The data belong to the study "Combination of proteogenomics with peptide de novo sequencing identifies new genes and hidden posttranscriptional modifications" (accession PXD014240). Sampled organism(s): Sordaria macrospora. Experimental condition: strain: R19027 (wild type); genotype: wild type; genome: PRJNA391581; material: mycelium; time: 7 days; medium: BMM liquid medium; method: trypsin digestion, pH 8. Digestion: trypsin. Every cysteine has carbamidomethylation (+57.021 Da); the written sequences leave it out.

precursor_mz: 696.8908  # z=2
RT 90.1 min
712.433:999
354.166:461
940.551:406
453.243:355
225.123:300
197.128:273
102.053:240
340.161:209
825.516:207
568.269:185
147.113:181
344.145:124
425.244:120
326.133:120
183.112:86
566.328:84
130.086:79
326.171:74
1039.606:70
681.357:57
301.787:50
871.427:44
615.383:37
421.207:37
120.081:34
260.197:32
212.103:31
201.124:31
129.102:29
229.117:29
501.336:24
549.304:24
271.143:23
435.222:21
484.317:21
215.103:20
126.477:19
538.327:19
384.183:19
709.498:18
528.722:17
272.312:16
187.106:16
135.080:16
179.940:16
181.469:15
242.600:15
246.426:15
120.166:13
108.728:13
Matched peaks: 147.113: y1 +K | 260.197: y2 +I | 501.336: y4 +QL | 615.383: y5 +N | 712.433: y6 +P | 825.516: y7 +L | 940.551: y8 +D | 1039.606: y9 +V | 225.123: b2 +(-18.01)-EI | 354.166: b3 +E | 453.243: b4 +V | 568.269: b5 +D | 681.357: b6 +L | 129.102: y1-18 | 130.086: y1-17 | 484.317: y4-17 | 435.222: b4-18 | 197.128: a2 | 326.171: a3 | 187.106: VD-28 internal | 201.124: EV-28 internal | 212.103: PN internal | 215.103: VD internal | 229.117: EV internal | 326.133: EVD-18 internal | 340.161: PNQ internal | 344.145: EVD internal | 566.328: PNQLI internal
Sequence: (-18.01)-EIEVDLPNQLIK (prob. 0.75)
Precursor neutral mass: 1391.767 Da